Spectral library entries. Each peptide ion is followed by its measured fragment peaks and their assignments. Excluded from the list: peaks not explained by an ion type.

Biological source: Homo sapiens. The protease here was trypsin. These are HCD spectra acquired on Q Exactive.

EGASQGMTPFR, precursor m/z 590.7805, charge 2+
{84.0452, 537} imm E-H2O
{101.0723, 470} imm Q
{102.0569, 463} a1
{120.0825, 843} imm F
{175.1203, 600} y1
{187.0742, 282} b2
{326.1743, 757} y5++
{419.2448, 413} y3
{520.2884, 416} y4
{651.3305, 839} y5
{708.3546, 1000} y6
{905.4316, 765} y8-H2O
{906.4219, 351} y8-NH3
{923.4353, 325} y8
Estimated probability: 99%

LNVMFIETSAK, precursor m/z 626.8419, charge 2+
{102.0564, 207} imm E
{120.0822, 851} imm F
{129.1035, 707} y1-H2O
{130.0882, 200} y1-NH3
{147.1147, 413} y1
{201.1269, 152} y2-NH3
{228.1371, 1000} b2
{327.2079, 244} b3
{458.2426, 351} b4
{535.2838, 202} y5
{648.3560, 226} y6
{795.4327, 480} y7
{926.4859, 473} y8
{1025.5425, 231} y9
Estimated probability: 99%

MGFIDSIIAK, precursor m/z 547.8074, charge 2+
{84.0819, 69} imm K-NH3
{86.0975, 1000} imm L/I
{104.0540, 201} imm M
{120.0823, 305} imm F
{129.1038, 111} y1-H2O
{130.0882, 30} y1-NH3
{147.1140, 68} y1
{161.0768, 25} a2
{189.0729, 62} b2
{201.1263, 30} y2-NH3
{218.1533, 27} y2
{331.2392, 29} y3
{336.1442, 60} b3
{531.3480, 36} y5
{646.3822, 92} y6
{759.4664, 75} y7
{963.5421, 67} y9
Estimated probability: 99%